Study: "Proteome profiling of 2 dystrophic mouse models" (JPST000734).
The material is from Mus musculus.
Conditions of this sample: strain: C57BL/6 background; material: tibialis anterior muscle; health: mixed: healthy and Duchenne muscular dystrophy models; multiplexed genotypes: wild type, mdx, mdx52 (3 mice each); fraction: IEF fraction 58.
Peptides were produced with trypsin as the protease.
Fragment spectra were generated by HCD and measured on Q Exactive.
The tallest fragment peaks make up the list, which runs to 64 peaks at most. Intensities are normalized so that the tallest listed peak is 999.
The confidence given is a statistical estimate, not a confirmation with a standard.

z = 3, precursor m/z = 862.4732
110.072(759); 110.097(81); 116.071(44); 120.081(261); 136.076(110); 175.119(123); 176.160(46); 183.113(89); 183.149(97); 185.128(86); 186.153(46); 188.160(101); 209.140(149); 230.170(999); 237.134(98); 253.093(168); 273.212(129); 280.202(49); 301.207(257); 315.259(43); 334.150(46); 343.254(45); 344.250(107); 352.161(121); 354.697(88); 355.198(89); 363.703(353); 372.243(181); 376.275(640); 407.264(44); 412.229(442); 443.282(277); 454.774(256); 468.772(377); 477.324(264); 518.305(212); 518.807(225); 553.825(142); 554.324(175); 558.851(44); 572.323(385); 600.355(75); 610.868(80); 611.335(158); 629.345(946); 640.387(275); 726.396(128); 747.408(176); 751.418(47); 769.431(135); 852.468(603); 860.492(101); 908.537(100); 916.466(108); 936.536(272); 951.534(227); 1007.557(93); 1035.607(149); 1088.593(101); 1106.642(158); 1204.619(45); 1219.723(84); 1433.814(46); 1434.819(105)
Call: [TMT6plex]-AAAEGPPIVALVDHVM[Oxidation]EYTK[TMT6plex], near certain, 99%
Formula: C111[13C]8H191N25[15N]2O34S; Calculated monoisotopic mass: 2584.3977 Da; Mass error: +0.0 ppm; Matched intensity: 67%; Backbone bonds with an ion: 16 of 19; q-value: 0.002; Protein: Carnitine O-acetyltransferase (Crat, P47934); Location: 344-363; Precursor neutral mass: 2584.398 Da; Cleavage: one end was not made by the enzyme; Order not fixed by the main ion series: P7-I8, V12-D13, H14-V15
Peak assignments: 110.072 is imm. H; 136.076 is imm. Y; 185.128 is internal AL; 209.140 is internal HV-CO; 230.170 is intact tag; 237.134 is internal HV; 253.093 is internal DH; 273.212 is a1; 301.207 is b1; 344.250 is a2; 352.161 is internal VDH; 372.243 is b2; 376.275 is y1; 407.264 is internal PPIV; 443.282 is b3; 477.324 is y2; 572.323 is b4; 611.335 is b5-H2O; 629.345 is b5; 640.387 is y3; 726.396 is b6; 751.418 is y4-H2O; 769.431 is y4; 852.468 is y5-CH4SO; 908.537 is a8; 916.466 is y5; 936.536 is b8; 951.534 is y6-CH4SO; 1007.557 is y16^2; 1035.607 is b9; 1088.593 is y7-CH4SO; 1106.642 is b10; 1219.723 is b11; 1433.814 is b13